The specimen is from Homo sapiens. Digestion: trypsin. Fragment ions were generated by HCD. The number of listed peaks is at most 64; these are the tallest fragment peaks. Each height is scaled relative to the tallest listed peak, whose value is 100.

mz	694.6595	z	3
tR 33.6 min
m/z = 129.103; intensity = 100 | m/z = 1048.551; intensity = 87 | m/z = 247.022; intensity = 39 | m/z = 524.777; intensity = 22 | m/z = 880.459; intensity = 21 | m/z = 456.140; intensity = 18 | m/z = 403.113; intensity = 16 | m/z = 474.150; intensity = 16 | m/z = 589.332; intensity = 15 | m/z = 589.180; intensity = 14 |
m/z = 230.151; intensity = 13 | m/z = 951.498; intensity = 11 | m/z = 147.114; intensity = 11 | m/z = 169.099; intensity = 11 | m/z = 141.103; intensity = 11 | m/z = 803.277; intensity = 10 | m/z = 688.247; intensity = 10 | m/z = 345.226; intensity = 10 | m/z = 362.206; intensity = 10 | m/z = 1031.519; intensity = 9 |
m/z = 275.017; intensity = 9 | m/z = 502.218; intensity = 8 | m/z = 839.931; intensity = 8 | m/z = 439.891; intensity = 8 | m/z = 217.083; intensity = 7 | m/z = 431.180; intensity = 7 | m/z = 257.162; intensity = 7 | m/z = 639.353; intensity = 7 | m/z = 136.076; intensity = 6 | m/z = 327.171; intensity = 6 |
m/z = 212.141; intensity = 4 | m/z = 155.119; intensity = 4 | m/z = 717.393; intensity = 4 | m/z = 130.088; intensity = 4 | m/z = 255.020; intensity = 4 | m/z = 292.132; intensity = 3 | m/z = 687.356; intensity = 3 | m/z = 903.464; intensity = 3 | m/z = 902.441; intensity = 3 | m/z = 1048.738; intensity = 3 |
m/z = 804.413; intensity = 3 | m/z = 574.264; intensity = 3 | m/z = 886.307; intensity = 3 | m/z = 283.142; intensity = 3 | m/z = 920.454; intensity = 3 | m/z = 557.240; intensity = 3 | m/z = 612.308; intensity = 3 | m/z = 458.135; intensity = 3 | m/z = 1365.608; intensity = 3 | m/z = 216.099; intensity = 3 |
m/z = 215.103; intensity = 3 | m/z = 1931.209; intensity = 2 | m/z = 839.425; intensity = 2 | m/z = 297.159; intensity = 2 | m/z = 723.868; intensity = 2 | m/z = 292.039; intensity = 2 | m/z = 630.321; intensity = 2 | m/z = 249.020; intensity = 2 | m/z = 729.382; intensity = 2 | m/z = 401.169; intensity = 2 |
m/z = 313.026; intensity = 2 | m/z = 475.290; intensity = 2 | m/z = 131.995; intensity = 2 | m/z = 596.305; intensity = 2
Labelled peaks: 129.10 y(1)-H2O; 130.09 y(1)-NH3; 136.08 Y immonium; 147.11 y(1); 257.16 y(2)-H2O; 362.21 y(3); 401.17 int ADVD; 431.18 int DVDT; 475.29 y(4); 524.78 y(9) 2+; 574.26 int PAYQN; 589.33 y(5); 639.35 y(11) 2+; 717.39 y(6); 839.43 y(15) 2+; 839.93 y(15) 2+ iso1; 880.46 y(7); 903.46 y(16) 2+; 951.50 y(8); 1031.52 y(9)-NH3; 1048.55 y(9)
Best candidate: DC[+57.0215]KADVDTKPAYQNLSQK at M+1 (confidence 90%)
Elemental formula: C87H141N25O32S; Intensity explained: 55%; Bond coverage: 11 of 17; From protein: Biorientation of chromosomes in cell division protein 1-like 2 (BOD1L2, Q8IYS8); Organism: Homo sapiens; Neutral mass: 2080.957 Da (M+1 peak)